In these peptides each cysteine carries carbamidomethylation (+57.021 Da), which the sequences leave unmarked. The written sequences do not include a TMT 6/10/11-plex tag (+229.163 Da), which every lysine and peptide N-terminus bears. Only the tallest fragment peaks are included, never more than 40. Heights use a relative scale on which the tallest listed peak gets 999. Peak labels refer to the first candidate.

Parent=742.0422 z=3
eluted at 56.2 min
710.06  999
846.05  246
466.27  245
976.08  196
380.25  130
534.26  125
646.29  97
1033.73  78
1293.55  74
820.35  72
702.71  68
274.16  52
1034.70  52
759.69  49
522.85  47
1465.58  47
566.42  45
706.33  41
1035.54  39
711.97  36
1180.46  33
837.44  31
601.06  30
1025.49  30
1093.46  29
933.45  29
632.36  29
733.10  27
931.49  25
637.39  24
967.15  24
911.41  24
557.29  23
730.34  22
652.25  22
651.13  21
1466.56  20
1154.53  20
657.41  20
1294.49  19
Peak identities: y(2) +VR (274.16), y(4) +ME (534.26), y(6) +GD (706.33), y(7) +N (820.35), y(8) +I (933.45), y(9) +C (1093.46), y(10) +S (1180.46), y(11) +L (1293.55), y(13) +GD (1465.58), b(3)++ +KGD (380.25), b(5) +GD (931.49), b(5)++ (466.27), b(6)++ +L (522.85), b(7)++ +S (566.42), b(8)++ +C (646.29), b(12)++ (846.05), b(13)++ +M (911.41), b(14)++ +E (976.08), b(15)++ +V (1025.49), b(8)-H2O++ (637.39), y(11) 13C (1294.49), y(13) 13C (1466.56)
Ranked matches:
1. KGDGDLSCINGDMEVR | confident
Mass error: +0.8 ppm
Intensity explained: 51%
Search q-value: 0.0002
Protein match: ATPase family AAA domain-containing protein 2B (ATAD2B, Q9ULI0)
Location: 151-166
Taxon: Homo sapiens
Neutral mass: 2223.105 Da

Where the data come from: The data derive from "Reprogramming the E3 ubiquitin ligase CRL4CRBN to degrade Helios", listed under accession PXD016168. Material from Homo sapiens was analysed. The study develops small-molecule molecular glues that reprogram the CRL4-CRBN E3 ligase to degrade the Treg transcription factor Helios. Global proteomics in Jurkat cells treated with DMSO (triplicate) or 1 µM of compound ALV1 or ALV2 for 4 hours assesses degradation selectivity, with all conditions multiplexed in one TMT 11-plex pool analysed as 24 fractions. Recorded for this sample: run type: fraction series; strain: Jurkat; material: cells; health: T-cell acute lymphoblastic leukemia cell line; time: 4 hours; tmt channels: vehicle (DMSO) x3, ALV1 1 µM, ALV2 1 µM; fraction: 5. enzyme=trypsin. The instrument in this experiment was Orbitrap Fusion Lumos; ions were fragmented by CID. Low-resolution MS/MS; allow 0.5 m/z on fragment masses.